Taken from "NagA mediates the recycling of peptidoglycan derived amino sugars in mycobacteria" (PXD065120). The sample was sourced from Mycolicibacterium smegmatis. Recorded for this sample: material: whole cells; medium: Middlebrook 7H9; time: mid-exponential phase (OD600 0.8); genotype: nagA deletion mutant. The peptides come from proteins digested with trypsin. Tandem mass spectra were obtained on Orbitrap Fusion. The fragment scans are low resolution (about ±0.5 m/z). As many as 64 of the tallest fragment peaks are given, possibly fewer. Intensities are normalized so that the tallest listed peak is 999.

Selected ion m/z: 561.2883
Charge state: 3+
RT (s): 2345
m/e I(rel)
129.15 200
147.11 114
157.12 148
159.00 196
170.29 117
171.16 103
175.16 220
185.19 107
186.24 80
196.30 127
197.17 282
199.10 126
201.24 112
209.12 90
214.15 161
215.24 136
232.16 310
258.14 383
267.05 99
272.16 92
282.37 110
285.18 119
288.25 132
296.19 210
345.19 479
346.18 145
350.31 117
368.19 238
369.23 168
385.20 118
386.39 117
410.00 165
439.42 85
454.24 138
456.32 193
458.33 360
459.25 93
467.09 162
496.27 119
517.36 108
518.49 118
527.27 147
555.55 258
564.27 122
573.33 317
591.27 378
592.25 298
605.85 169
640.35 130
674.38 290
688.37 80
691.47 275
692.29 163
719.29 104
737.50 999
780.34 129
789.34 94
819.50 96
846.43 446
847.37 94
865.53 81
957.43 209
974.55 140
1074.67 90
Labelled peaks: 345.19 -> y3, 846.43 -> y8, 591.27 -> b5-H2O, 458.33 -> y4, 573.33 -> y5, 232.16 -> y2, 674.38 -> y6, 175.16 -> y1, 957.43 -> y9-NH3, 605.85 -> y11(2+), 214.15 -> a2 or y2-H2O, 157.12 -> y1-H2O, 974.55 -> y9, 454.24 -> b4-H2O, 847.37 -> y8 M+1, 789.34 -> y7, 459.25 -> y4 M+1
Peptide call: QLTEHVQGDTDLIGR (0.99)
Calculated monoisotopic mass: 1680.8431 Da
Intensity explained: 34%
Backbone bonds with an ion: 10 of 14
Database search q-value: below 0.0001
Source protein: Iron-dependent repressor IdeR (ideR, I7G7B5)
Position in protein: 169-183
Species: Mycolicibacterium smegmatis
Measured neutral mass: 1680.843 Da
Order not shown by the fragments: Q1-E4, H5-V6